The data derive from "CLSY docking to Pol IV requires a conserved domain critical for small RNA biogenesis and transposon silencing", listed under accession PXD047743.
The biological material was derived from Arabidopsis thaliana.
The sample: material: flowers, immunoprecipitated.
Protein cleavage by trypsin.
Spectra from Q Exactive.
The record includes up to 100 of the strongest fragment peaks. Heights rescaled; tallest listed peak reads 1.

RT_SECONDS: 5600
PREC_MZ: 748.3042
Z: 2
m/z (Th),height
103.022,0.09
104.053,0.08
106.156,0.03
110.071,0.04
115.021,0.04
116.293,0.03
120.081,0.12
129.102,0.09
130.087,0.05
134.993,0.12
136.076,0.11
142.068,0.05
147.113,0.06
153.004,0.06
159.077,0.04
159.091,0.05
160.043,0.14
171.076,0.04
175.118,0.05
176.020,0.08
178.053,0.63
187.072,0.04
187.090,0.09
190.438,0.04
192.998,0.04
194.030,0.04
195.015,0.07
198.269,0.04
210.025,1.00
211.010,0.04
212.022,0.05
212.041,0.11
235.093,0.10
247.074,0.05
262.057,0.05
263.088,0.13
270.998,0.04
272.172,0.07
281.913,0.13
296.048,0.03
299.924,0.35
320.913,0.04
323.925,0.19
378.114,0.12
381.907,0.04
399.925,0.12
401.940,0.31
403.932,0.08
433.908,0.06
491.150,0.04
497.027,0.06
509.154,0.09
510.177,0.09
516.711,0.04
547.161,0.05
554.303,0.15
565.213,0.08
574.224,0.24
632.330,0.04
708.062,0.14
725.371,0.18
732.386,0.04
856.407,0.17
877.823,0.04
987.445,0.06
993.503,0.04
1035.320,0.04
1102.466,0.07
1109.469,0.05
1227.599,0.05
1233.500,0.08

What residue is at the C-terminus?
Arginine, R.

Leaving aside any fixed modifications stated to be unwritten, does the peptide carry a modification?
No, there is none to report.

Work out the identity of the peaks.
y1 +R: 175.118
y2 +P: 272.172
y5 +PNA: 554.303
y7 +GN: 725.371
y8 +M: 856.407
y9 +M: 987.445
y10 +D: 1102.466
y11 +M: 1233.500
b2 +MM: 263.088
b4 +MD: 509.154
a2: 235.093
Imm-M: 104.053

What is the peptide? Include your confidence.
- MMMDMMGNPNAPR [0.99]